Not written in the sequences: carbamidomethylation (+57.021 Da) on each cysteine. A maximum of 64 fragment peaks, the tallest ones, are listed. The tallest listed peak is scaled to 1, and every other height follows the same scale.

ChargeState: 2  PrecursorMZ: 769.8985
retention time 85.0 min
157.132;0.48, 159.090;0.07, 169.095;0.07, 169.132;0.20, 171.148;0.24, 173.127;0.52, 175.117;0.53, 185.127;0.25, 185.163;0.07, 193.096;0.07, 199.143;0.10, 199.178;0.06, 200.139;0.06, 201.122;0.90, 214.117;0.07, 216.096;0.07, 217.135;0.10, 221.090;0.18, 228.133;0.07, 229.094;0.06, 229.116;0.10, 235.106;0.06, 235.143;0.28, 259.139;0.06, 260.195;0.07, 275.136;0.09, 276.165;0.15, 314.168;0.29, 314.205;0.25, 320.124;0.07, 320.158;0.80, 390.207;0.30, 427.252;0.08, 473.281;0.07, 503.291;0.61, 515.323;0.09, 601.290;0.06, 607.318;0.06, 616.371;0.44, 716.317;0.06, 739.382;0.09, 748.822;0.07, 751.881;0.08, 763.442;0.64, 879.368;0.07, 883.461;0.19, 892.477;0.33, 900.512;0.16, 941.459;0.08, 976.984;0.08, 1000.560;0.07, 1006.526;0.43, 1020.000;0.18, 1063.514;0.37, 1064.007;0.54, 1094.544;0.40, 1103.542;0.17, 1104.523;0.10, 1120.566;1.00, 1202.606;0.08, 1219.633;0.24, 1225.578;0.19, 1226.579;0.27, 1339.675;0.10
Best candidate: VGYVNNEFILNTR 0.99
Chemical formula: C69H107N19O21
Monoisotopic mass: 1537.7889 Da
Error: -4.2 ppm
Share of listed intensity explained: 45%
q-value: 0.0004
Observed mass: 1537.782 Da
Stretches of unproven order: V1-Y3
Fragment assignments: 1120.566: y9, 320.158: b3, 763.442: y6, 503.291: y4, 175.117: y1, 616.371: y5, 1006.526: y8, 892.477: y7, 390.207: y3, 1219.633: y10, 221.090: internal GY, 1103.542: y9-17, 276.165: y2, 1202.606: y10-17, 214.117: internal VN, 228.133: internal LN, 216.096: internal NT, 193.096: internal GY-28, 229.094: internal NN, 200.139: internal LN-28, 259.139: y2-17

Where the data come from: Digestion enzyme: trypsin. Instrument used: Q Exactive.